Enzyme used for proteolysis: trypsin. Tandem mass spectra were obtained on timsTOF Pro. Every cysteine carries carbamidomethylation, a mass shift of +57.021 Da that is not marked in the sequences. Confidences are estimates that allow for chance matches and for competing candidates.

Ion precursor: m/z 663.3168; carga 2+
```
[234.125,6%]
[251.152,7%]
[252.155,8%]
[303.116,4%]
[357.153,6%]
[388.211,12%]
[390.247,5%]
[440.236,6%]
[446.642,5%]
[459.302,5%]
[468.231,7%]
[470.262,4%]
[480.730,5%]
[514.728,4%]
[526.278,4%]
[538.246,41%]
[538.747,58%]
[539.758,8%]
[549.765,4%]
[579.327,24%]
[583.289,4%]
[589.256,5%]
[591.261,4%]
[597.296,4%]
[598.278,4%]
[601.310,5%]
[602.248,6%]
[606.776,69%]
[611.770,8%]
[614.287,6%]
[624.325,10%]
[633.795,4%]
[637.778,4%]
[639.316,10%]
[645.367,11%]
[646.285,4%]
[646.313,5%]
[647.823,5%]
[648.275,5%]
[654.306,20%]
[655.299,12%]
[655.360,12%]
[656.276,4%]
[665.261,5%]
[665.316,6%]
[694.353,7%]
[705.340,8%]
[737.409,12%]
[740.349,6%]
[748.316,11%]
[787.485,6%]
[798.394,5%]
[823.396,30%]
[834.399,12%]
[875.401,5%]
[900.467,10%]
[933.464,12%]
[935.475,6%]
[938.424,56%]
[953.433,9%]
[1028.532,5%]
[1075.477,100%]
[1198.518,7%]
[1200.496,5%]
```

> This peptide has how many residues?
Residue count: 10.

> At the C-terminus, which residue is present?
It is arginine (R).

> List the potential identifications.
IHHDEDQLYR [99%]

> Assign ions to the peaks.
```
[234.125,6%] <unassigned>
[251.152,7%] <b2>
[252.155,8%] <unassigned>
[303.116,4%] <unassigned>
[357.153,6%] <unassigned>
[388.211,12%] <b3>
[390.247,5%] <unassigned>
[440.236,6%] <unassigned>
[446.642,5%] <unassigned>
[459.302,5%] <unassigned>
[468.231,7%] <unassigned>
[470.262,4%] <unassigned>
[480.730,5%] <unassigned>
[514.728,4%] <unassigned>
[526.278,4%] <unassigned>
[538.246,41%] <y8²⁺>
[538.747,58%] <unassigned>
[539.758,8%] <unassigned>
[549.765,4%] <unassigned>
[579.327,24%] <y4>
[583.289,4%] <unassigned>
[589.256,5%] <unassigned>
[591.261,4%] <unassigned>
[597.296,4%] <unassigned>
[598.278,4%] <unassigned>
[601.310,5%] <unassigned>
[602.248,6%] <unassigned>
[606.776,69%] <y9²⁺>
[611.770,8%] <unassigned>
[614.287,6%] <unassigned>
[624.325,10%] <unassigned>
[633.795,4%] <unassigned>
[637.778,4%] <unassigned>
[639.316,10%] <unassigned>
[645.367,11%] <unassigned>
[646.285,4%] <unassigned>
[646.313,5%] <unassigned>
[647.823,5%] <unassigned>
[648.275,5%] <unassigned>
[654.306,20%] <precursor-H2O²⁺>
[655.299,12%] <unassigned>
[655.360,12%] <unassigned>
[656.276,4%] <unassigned>
[665.261,5%] <unassigned>
[665.316,6%] <unassigned>
[694.353,7%] <y5>
[705.340,8%] <unassigned>
[737.409,12%] <unassigned>
[740.349,6%] <unassigned>
[748.316,11%] <unassigned>
[787.485,6%] <unassigned>
[798.394,5%] <unassigned>
[823.396,30%] <y6>
[834.399,12%] <unassigned>
[875.401,5%] <unassigned>
[900.467,10%] <unassigned>
[933.464,12%] <unassigned>
[935.475,6%] <unassigned>
[938.424,56%] <y7>
[953.433,9%] <unassigned>
[1028.532,5%] <unassigned>
[1075.477,100%] <y8>
[1198.518,7%] <unassigned>
[1200.496,5%] <unassigned>
```

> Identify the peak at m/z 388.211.
The signal at m/z 388.211 is annotated b3: the first 3 residues (IHH), charge 1+.

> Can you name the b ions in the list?
b2 and b3.